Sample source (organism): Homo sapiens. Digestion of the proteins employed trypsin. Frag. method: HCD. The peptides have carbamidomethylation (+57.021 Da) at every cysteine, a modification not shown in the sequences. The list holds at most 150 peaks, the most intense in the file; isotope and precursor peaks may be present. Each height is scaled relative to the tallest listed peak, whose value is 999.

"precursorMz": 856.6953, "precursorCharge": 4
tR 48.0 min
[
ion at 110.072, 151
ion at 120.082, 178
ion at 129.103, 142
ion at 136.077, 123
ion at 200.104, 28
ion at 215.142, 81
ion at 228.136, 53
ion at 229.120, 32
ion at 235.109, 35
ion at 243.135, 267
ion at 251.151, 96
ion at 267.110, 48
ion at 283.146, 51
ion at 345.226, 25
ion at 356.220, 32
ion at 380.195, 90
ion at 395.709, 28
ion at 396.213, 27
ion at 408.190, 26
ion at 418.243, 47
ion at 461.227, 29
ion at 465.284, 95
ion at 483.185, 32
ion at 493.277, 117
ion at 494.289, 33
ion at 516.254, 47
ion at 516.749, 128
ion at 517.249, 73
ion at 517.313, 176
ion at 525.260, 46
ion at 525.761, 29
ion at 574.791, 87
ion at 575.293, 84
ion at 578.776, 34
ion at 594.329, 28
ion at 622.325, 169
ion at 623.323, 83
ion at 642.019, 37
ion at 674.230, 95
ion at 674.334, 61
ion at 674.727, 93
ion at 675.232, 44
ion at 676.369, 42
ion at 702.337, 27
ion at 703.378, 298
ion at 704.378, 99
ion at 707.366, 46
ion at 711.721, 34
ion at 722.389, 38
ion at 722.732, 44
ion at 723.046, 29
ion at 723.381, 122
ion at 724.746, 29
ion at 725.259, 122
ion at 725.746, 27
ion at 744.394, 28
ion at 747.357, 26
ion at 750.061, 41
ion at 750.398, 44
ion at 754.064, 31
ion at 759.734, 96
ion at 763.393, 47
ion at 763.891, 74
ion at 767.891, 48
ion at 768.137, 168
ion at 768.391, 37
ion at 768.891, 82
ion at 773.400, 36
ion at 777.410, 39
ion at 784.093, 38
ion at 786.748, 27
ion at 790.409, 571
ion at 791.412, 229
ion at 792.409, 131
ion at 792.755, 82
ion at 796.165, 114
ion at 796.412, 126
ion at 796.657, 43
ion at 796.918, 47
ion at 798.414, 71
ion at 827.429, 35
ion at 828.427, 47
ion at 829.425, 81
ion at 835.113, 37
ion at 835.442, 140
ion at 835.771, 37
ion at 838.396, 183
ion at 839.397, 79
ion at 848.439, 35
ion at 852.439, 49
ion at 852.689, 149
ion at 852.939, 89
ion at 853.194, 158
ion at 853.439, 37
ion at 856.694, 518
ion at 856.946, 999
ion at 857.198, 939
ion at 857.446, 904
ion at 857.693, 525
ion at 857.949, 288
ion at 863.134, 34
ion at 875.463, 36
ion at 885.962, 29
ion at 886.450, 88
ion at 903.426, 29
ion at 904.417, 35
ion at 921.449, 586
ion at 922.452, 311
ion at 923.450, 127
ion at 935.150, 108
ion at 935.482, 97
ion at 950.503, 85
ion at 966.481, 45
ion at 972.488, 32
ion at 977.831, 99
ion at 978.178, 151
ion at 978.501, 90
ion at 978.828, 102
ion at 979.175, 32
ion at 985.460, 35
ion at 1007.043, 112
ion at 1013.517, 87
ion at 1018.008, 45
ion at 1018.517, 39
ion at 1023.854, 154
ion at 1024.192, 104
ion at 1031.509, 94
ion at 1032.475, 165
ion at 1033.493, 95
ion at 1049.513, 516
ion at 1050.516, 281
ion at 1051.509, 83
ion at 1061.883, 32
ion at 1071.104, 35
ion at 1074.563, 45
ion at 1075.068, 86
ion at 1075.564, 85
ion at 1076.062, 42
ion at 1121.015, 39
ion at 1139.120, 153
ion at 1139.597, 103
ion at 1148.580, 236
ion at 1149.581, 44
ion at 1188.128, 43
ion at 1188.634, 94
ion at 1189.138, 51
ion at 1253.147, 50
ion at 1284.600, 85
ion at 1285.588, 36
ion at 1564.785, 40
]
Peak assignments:
- 856.946: p^4+ iso1
- 857.198: p^4+ iso2
- 857.446: p^4+ iso3
- 921.449: y8
- 790.409: y7
- 856.694: p^4+
- 1049.513: y9
- 922.452: y8 iso1
- 703.378: y6
- 1050.516: y9 iso1
- 243.135: b2
- 1148.580: y10
- 791.412: y7 iso1
- 838.396: b7
- 120.082: immonium F
- 517.313: y4
- 622.325: b5
- 768.137: y26^4+ iso1
- 1032.475: y9-NH3
- 853.194: p-NH3^4+ iso3
- 110.072: immonium H
- 852.689: p-NH3^4+ iso1
- 129.103: y1-H2O
- 792.409: y7 iso2
- 516.749: y9-NH3^2+
- 923.450: y8 iso2
- 796.412: y27^4+ iso1
- 136.077: immonium Y
- 723.381: b6
- 493.277: b4
- 796.165: y27^4+
- 977.831: y25^3+
- 704.378: y6 iso1
- 251.151: internal-LH
- 465.284: a4
- 1188.634: b20^2+ iso1
- 1031.509: y9-H2O
- 380.195: internal-ELH
- 852.939: p-NH3^4+ iso2
- 574.791: y10^2+
- 1075.068: b18^2+ iso1
- 1075.564: b18^2+ iso2
- 1284.600: b11
- 575.293: y10^2+ iso1
- 623.323: b5 iso1
- 215.142: a2
- 839.397: b7 iso1
- 763.891: b13^2+ iso1
- 517.249: y9-NH3^2+ iso1
- 674.334: y12^2+
- 228.136: internal-QV
- 1189.138: b20^2+ iso2
- 852.439: p-NH3^4+
- 767.891: y26^4+
- 267.110: internal-HE
- 828.427: y28^4+
- 418.243: y3
- 516.254: y9-H2O^2+
- 763.393: b13^2+
- 525.260: y9^2+
- 1074.563: b18^2+
- 1149.581: y10 iso1
- 796.657: y27^4+ iso2
- 1188.128: b20^2+
- 1076.062: b18^2+ iso3
- 768.391: y26^4+ iso2
- 835.113: b21^3+
- 875.463: b15-NH3^2+
- 985.460: b8
- 904.417: y8-NH3
- 827.429: b14^2+
- 578.776: b10^2+
- 229.120: internal-EV
- 483.185: internal-HETD
- 356.220: b3
- 461.227: y8^2+
- 903.426: y8-H2O
- 525.761: y9^2+ iso1
- 885.962: y15^2+
- 594.329: a5
- 395.709: y7^2+
- 200.104: internal-AQ
- 396.213: y7^2+ iso1
Possible peptides: {"IELHETDFNGQKLKLYFAQVQMSGEVRDK": 0.99}
Chemical formula: C152H239N41O47S; Matched intensity: 72%; Cleavages seen: 21 of 28; Protein's organism: Homo sapiens; Measured neutral mass: 3422.752 Da; Stretches of unproven order: N9-G10, K12-L13, L15-F17, G24-E25, R27-K29